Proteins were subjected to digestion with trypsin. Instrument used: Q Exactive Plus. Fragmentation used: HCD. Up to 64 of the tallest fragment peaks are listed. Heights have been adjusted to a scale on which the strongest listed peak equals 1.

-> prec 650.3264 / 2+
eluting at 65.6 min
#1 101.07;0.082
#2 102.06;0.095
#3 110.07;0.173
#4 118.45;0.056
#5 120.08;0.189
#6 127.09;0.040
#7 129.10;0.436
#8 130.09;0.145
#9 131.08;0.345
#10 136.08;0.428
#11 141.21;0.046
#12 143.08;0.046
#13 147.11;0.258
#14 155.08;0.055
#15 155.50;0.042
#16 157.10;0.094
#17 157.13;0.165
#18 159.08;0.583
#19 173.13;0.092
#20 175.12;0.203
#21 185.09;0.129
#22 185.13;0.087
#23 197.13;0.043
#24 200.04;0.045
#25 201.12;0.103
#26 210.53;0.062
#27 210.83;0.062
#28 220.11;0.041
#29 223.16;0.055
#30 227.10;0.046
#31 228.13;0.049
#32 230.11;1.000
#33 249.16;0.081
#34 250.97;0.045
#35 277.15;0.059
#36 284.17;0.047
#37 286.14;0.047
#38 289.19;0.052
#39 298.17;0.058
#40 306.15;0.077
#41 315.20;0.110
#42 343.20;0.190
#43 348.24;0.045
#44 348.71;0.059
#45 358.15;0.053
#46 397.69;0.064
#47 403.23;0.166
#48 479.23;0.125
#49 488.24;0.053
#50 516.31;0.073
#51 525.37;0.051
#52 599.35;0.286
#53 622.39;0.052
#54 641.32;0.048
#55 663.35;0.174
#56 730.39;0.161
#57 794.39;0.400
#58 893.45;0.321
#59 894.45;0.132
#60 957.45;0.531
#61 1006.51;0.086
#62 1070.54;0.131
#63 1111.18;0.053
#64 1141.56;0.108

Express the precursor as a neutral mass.
Mass (neutral) 1298.638 Da, computed as (m/z − 1.00728) × 2.

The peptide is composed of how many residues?
The peptide is 12 residues long.

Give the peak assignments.
230.11 (b3); 159.08 (b2); 957.45 (y8); 129.10 (y1-H2O); 136.08 (imm. Y); 794.39 (y7); 131.08 (a2); 893.45 (y8-CH4SO); 599.35 (y6-CH4SO); 147.11 (y1); 343.20 (b4); 663.35 (y6); 403.23 (y4); 157.13 (int. AL-CO); 730.39 (y7-CH4SO); 130.09 (y1-NH3); 1070.54 (y9); 479.23 (y8^2); 315.20 (a4); 1141.56 (y10); 201.12 (y2-NH3); 185.13 (int. AL); 249.16 (int. LY-CO); 516.31 (y5); 397.69 (y7^2); 277.15 (int. LY); 488.24 (b5-H2O); 289.19 (y3); 228.13 (int. IN); 641.32 (p-H2O^2); 143.08 (int. AA)

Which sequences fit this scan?
SAALYMM[+15.9949]INAAK, probability 95%

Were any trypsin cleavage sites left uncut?
There are none.